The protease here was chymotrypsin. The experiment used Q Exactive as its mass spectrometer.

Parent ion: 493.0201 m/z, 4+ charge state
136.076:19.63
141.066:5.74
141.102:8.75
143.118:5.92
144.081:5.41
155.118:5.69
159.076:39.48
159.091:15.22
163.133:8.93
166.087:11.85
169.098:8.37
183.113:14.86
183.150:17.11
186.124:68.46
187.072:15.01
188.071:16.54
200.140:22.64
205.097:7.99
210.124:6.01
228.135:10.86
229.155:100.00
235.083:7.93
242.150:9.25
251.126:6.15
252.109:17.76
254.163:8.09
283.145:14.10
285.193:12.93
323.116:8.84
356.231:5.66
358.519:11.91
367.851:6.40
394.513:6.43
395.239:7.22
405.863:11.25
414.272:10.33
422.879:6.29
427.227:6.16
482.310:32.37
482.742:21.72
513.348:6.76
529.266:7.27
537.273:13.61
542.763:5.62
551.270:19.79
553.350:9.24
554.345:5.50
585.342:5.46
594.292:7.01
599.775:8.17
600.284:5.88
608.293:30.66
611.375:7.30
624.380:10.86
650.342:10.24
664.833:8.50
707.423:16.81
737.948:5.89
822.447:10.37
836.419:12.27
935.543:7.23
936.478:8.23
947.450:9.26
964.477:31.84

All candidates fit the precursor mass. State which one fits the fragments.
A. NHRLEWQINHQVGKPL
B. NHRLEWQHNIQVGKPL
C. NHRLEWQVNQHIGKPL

Answer: B, NHRLEWQHNIQVGKPL. Tally of matched b and y ions: 9 for A, 13 for B and 7 for C.

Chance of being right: 0.99
Ion assignments: Imm-W = 159.091 | y2+ = 229.155 | b2-NH3+ = 235.083 | b2+ = 252.109 | internal VGK = 285.193 | b8+++ = 367.851 | b9+++ = 405.863 | y4+ = 414.272 | b7++ = 482.742 | y5+ = 513.348 | b8-NH3++ = 542.763 | b8++ = 551.270 | b9-NH3++ = 599.775 | b9++ = 608.293 | y6-NH3+ = 624.380 | b5+ = 650.342 | b10++ = 664.833 | b6+ = 836.419 | a7+ = 936.478 | b7-NH3+ = 947.450 | b7+ = 964.477